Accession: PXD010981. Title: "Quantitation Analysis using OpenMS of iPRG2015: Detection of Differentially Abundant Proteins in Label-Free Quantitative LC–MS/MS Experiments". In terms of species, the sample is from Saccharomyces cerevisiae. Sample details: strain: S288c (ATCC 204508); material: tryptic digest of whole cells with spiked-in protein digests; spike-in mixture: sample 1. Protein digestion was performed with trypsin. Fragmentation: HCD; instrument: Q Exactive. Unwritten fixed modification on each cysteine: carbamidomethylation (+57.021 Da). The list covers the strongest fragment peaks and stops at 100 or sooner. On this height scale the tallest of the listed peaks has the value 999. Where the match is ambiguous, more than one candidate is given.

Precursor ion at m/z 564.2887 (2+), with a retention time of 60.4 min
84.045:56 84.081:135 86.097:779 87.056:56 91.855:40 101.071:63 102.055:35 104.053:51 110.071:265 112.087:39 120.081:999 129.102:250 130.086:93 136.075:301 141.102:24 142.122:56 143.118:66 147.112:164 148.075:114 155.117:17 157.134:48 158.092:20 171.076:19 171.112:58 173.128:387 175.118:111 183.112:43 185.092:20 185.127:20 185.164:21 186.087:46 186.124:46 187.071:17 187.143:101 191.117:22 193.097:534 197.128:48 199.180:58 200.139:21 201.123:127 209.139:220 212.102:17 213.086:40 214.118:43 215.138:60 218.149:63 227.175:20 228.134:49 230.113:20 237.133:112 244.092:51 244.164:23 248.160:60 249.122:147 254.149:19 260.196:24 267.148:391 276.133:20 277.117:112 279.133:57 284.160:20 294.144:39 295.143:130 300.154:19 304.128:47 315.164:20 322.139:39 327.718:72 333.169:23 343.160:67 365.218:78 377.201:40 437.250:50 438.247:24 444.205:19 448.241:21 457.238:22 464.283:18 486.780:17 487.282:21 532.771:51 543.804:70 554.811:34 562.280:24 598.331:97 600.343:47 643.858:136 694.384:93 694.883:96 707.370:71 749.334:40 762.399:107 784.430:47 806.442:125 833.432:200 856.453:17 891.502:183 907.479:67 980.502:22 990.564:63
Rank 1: FFASLNAETK - very high, 99%
Calculated monoisotopic mass: 1126.5659 Da
Matched intensity: 39%
Precursor neutral mass: 1126.563 Da
Stretches of unproven order: S4-L5
Fragment matches: 147.112 (y1), 248.160 (y2), 377.201 (y3), 448.241 (y4), 562.280 (y5), 762.399 (y7), 833.432 (y8), 980.502 (y9), 295.143 (b2), 129.102 (y1-H2O), 130.086 (y1-NH3), 267.148 (a2), 315.164 (internal SLN), 84.045 (imm. E-H2O), 84.081 (imm. K-NH3), 86.097 (imm. L/I), 87.056 (imm. N), 102.055 (imm. E), 120.081 (imm. F)